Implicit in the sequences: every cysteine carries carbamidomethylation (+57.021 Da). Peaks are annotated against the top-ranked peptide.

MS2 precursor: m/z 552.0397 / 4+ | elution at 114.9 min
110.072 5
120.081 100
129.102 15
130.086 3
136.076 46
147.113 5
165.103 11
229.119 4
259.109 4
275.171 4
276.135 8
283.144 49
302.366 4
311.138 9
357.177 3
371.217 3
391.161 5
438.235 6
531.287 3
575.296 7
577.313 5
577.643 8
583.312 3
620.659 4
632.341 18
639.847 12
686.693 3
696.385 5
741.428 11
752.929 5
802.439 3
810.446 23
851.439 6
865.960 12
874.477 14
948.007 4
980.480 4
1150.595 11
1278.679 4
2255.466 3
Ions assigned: 147.11 y1; 275.17 y2; 438.24 y3; 575.30 y4; 851.44 y6; 980.48 y7; 1150.60 y9; 1278.68 y10; 639.85 y10(2+); 696.39 y11(2+); 752.93 y12(2+); 810.45 y13(2+); 874.48 y14(2+); 583.31 y14(3+); 948.01 y15(2+); 632.34 y15(3+); 686.69 y16(3+); 311.14 b2; 129.10 y1-H2O; 130.09 y1-NH3; 865.96 y14-NH3(2+); 283.14 a2; 229.12 internal-DL; 276.14 internal-FQ; 357.18 internal-QDL; 391.16 internal-FQD; 110.07 immonium H; 120.08 immonium F; 136.08 immonium Y
Sequence: FYFQDLIKGIEYLHYQK [99%]
Theoretical neutral mass: 2204.1306 Da | Bonds covered: 14 of 16 | Protein: Calcium/calmodulin-dependent protein kinase kinase 2 (CAMKK2, Q96RR4) | Position in protein: 291-307 | Protein's organism: Homo sapiens

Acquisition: This one is from Homo sapiens. The sample: material: cultured breast cancer cells. The proteins underwent trypsin digestion. Note that fragmentation was by HCD.